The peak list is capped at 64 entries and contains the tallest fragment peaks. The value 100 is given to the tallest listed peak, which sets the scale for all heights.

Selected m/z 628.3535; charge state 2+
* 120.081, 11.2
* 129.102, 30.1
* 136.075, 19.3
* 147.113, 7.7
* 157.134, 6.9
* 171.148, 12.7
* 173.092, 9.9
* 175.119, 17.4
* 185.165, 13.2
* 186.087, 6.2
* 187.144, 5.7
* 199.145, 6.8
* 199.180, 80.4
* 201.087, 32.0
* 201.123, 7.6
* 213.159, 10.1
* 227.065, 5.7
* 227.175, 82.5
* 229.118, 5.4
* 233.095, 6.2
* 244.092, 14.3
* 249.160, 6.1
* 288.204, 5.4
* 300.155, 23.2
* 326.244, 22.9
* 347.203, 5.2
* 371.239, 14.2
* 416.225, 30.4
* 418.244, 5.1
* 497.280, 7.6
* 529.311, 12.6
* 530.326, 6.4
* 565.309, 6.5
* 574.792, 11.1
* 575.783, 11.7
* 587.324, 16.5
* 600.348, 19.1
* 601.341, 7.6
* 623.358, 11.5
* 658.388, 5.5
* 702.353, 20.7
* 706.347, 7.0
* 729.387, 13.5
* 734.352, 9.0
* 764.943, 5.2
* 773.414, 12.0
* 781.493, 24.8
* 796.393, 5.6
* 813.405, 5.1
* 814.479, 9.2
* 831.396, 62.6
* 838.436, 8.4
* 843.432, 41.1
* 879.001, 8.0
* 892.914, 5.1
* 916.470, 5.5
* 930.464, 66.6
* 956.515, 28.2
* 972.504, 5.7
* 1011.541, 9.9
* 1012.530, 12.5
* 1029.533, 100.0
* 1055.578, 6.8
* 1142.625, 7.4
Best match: ILVVEDNALNR
Confidence: 99%
Competing matches: nothing close
Modified residues: none
Chemical formula: C54H94N16O18
Calculated monoisotopic mass: 1254.6932 Da
Cleavages seen: 7 of 10
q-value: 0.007
Observed mass: 1254.692 Da
Residues whose order the peaks leave open: N7-N10
Fragment matches: 1029.533 y9 | 227.175 b2 | 199.180 a2 | 930.464 y8 | 831.396 y7 | 326.244 b3 | 702.353 y6 | 175.119 y1 | 587.324 y5 | 185.165 internal LV-CO | 171.148 internal VV-CO | 213.159 internal LV | 201.123 internal VE-CO | 1142.625 y10 | 199.145 internal VV | 186.087 internal NA | 229.118 internal VE

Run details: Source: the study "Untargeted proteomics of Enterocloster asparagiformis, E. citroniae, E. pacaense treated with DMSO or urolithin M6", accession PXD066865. Conditions of this sample: material: cell lysate; treatment: vehicle (DMSO); time: 4 h. Protein cleavage by trypsin. Acquisition instrument: Orbitrap Fusion.